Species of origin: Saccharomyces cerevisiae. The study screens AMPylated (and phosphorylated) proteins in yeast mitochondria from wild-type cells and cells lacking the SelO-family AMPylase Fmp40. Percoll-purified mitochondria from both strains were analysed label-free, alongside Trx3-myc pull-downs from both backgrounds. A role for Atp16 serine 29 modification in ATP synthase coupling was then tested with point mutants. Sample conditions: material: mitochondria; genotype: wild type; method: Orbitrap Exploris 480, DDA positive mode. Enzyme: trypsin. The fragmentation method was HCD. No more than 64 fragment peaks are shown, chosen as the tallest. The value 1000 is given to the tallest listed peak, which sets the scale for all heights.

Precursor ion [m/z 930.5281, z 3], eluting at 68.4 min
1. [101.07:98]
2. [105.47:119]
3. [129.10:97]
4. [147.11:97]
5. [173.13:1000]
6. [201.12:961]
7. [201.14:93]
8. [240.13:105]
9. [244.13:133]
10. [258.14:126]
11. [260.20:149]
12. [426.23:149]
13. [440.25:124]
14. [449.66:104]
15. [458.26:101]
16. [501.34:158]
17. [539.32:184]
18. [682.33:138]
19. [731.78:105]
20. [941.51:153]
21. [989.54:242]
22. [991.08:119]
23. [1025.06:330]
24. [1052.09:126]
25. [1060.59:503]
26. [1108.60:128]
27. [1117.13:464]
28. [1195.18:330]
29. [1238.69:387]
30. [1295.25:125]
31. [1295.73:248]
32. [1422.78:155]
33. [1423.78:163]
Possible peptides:
  TVISGVLAANLNLTPERVPNNDLQLK, 0.99
Monoisotopic mass: 2788.5447 Da
Error: +6.4 ppm
Explained intensity: 85%
Protein's organism: Saccharomyces cerevisiae
Neutral mass: 2788.562 Da
Residues whose order the peaks leave open: T1-V2, N10-T14, P15-V18, P19-D22, L23-Q24
Labelled peaks:
  101.07 imm Q
  129.10 y1-H2O
  147.11 y1
  173.13 a2
  201.12 b2
  258.14 int ISG
  260.20 y2
  426.23 int NLTP
  440.25 b5-H2O
  458.26 b5
  501.34 y4
  539.32 b6-H2O
  941.51 y8
  989.54 y17++
  1025.06 y18++
  1052.09 y19-NH3++
  1060.59 y19++
  1108.60 y20-NH3++
  1117.13 y20++
  1195.18 y22++
  1238.69 y23++
  1295.25 y24++
  1422.78 y12
  1423.78 y12 isotope